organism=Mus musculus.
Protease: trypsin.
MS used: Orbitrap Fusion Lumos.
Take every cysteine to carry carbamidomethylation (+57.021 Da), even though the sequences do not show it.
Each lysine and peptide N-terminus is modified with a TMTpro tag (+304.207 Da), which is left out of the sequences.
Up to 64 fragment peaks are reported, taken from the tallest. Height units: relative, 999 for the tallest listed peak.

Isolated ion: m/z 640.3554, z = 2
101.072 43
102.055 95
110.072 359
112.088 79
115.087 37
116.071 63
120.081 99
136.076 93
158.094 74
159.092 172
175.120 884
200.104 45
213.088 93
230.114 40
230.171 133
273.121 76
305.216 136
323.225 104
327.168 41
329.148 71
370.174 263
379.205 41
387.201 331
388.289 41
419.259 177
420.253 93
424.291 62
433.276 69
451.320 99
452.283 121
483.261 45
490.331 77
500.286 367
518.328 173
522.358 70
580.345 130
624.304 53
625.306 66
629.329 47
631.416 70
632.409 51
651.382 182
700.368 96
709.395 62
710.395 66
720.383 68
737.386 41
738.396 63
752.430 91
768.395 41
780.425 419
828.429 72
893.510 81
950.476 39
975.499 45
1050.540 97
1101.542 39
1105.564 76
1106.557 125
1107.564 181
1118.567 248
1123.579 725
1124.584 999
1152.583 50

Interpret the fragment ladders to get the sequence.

Converting the precursor at m/z 640.3554 (2+) to neutral mass gives 1278.696 Da.

The y series goes from the C-terminus, and its starting value is water plus a proton (19.018):
y1 175.120: +156.102 = R
y3 387.201: +212.081 = maybe D + P; order not shown
y4 500.286: +113.085 = L/I
y5 629.329: +129.043 = E
y6 700.368: +71.039 = A
y7 828.429: +128.061 = Q
From: last y ion; to: whole peptide (MH+); difference: 451.27 = F with the terminal +304.21

Take a proton (1.007) as the start and read the b series from the N-terminus:
b1 452.283: +451.276 = F with the terminal +304.21
b2 580.345: +128.062 = Q
b3 651.382: +71.037 = A
b4 780.425: +129.043 = E
b5 893.510: +113.085 = L/I
Gap between the last b ion and the whole peptide (MH+, less water): 368.18 = unidentified residues

These singly charged ions give only part of the sequence: FQAEL(212.081 Da)R. L = Leu or Ile.

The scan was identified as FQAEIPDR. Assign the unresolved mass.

Gap 212.081 -> PD (212.080)
Peptide mass: 1278.689 Da (calculated).

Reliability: very strong
Fragment assignments:
* 175.120 = y1
* 387.201 = y3
* 500.286 = y4
* 629.329 = y5
* 700.368 = y6
* 828.429 = y7
* 452.283 = b1
* 580.345 = b2
* 651.382 = b3
* 780.425 = b4
* 893.510 = b5
* 158.094 = y1-NH3
* 273.121 = y2-NH3
* 370.174 = y3-NH3
* 483.261 = y4-NH3
* 424.291 = a1
* 752.430 = a4
* 329.148 = QAE internal
* 101.072 = imm. Q
* 102.055 = imm. E
* 112.088 = imm. R-NH3
* 120.081 = imm. F
* 305.216 = whole tag